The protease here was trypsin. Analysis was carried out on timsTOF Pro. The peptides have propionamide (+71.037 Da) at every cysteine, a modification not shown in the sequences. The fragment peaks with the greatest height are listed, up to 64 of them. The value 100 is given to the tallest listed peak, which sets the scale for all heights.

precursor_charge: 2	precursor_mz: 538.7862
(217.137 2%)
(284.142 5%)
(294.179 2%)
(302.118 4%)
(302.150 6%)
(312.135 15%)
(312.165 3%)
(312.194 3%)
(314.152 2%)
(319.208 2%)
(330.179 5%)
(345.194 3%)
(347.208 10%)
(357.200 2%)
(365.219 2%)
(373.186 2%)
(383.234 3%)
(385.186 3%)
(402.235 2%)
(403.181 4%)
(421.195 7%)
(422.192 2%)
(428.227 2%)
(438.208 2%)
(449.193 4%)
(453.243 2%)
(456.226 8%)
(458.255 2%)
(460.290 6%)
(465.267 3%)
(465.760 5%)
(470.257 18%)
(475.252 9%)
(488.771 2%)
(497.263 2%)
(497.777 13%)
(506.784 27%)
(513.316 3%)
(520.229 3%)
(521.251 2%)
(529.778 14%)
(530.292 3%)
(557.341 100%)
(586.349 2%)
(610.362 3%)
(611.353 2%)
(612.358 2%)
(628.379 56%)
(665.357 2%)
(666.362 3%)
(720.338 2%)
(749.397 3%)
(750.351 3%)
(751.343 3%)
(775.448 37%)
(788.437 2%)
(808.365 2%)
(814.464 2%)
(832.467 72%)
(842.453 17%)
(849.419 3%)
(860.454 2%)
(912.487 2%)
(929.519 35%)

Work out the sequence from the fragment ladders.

Precursor at m/z 538.7862 and 2+, hence neutral mass 1075.558 Da.

y series read C-terminus first; origin at water plus a proton (19.018):
y ion 347.208: +328.190 = a stretch that the mass alone does not identify
y ion 460.290: +113.082 = L/I
y ion 557.341: +97.051 = P
y ion 628.379: +71.038 = A
y ion 775.448: +147.069 = F
y ion 832.467: +57.019 = G
y ion 929.519: +97.052 = P
How far from the last y ion to MH+? 147.05 = M(+15.99)

b-ion series, N-terminus onward, starting at 1.007 (a proton):
b ion 302.118: +301.111 = a gap, perhaps D + W
b ion 449.193: +147.075 = F
b ion 520.229: +71.036 = A

The steps fix M(+15.99)PGFAPL[328.190], where a mass stands for residues that they leave open. I and L are not distinguished.

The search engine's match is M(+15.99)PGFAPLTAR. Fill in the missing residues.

The gap of 328.190 is TAR, calculated 328.186.
Calculated mass 1075.548 Da; observed 1075.558 Da.

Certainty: high, 98%
Identified fragments: 347.208 = y3, 460.290 = y4, 557.341 = y5, 628.379 = y6, 775.448 = y7, 832.467 = y8, 929.519 = y9, 465.267 = y9^2, 302.118 = b3, 449.193 = b4, 520.229 = b5, 330.179 = y3-NH3, 610.362 = y6-H2O, 611.353 = y6-NH3, 814.464 = y8-H2O, 912.487 = y9-NH3, 385.186 = b4-CH4SO, 456.226 = b5-CH4SO, 666.362 = b7-CH4SO, 421.195 = a4, 506.784 = precursor-CH4SO^2, 529.778 = precursor-H2O^2, 302.150 = int PGF, 312.194 = int PLT, 373.186 = int PGFA